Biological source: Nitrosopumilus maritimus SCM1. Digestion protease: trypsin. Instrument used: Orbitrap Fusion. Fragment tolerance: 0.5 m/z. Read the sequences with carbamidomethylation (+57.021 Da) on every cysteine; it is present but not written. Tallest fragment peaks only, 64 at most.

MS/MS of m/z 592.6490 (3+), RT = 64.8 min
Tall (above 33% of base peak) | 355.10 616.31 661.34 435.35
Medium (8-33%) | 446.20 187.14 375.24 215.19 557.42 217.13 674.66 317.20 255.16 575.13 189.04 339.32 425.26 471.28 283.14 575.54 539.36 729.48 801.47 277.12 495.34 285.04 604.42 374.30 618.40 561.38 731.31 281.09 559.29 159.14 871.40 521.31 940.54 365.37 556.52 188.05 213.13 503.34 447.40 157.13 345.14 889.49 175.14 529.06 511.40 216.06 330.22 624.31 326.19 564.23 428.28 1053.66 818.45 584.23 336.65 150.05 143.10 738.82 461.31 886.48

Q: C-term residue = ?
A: Arginine (R).

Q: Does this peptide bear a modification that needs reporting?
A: Negative.

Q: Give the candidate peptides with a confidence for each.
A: TNNVFEIAGTLGIEAAR
Assignment confidence: very strong, 99%

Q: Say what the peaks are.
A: 616.31 y6, 435.35 y9-H2O^2+, 446.20 y4, 674.66 y13^2+, 317.20 y3, 729.48 y7, 801.47 b16^2+ or b7-NH3, 559.29 y5, 365.37 y7^2+, 157.13 y1-H2O, 889.49 b8, 175.14 y1, 330.22 b3, 818.45 b7

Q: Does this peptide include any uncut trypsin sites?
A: No missed cleavages.

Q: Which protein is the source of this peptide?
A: Multifunctional fusion protein (rpo1C, A9A460), residues 1141 to 1157.